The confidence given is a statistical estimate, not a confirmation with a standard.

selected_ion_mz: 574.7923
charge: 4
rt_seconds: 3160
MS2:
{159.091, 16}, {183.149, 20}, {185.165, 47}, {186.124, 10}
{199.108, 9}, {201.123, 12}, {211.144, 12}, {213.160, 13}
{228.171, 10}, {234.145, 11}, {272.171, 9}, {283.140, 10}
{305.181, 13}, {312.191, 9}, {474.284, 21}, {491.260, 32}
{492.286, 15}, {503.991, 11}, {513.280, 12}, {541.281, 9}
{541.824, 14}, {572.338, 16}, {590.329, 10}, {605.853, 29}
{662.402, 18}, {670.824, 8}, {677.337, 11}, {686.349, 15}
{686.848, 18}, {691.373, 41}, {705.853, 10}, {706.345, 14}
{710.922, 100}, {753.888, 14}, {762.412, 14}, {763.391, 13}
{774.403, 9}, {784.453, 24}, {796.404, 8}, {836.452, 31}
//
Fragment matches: 234.15 y(2)+ +SK, 305.18 y(3)+ +A, 491.26 y(4)+ +W, 590.33 y(5)+ +V, 691.37 y(6)+ +T, 762.41 y(7)+ +A, 228.17 b(2)+ +VK, 513.28 b(9)++, 686.35 b(12)++ +MTN, 211.14 b(2)-NH3+, 572.34 b(5)-NH3+, 677.34 b(12)-H2O++, 159.09 imm(W), 686.85 b(12)++ isotope
Shortlist:
#1 VKLFTAHNNMTNYATVWASK | 0.90
Modifications: none
Mass error: -3.0 ppm
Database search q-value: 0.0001
Protein: ATP-dependent RNA helicase A (Dhx9, O70133)
Neutral mass: 2295.140 Da

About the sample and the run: In terms of species, the sample is from Mus musculus. NIH-3T3 cells expressing LAP-tagged ARHGAP36 (24 h post-transduction) lysed; anti-GFP capture, PreScission elution, S-protein agarose purification; on-bead DTT/acrylamide reduction-alkylation and Trypsin/LysC digestion; nanoLC-MS/MS (Q Exactive HF-X or Orbitrap Fusion), Byonic search, spectral counting. Proteins were proteolysed with trypsin.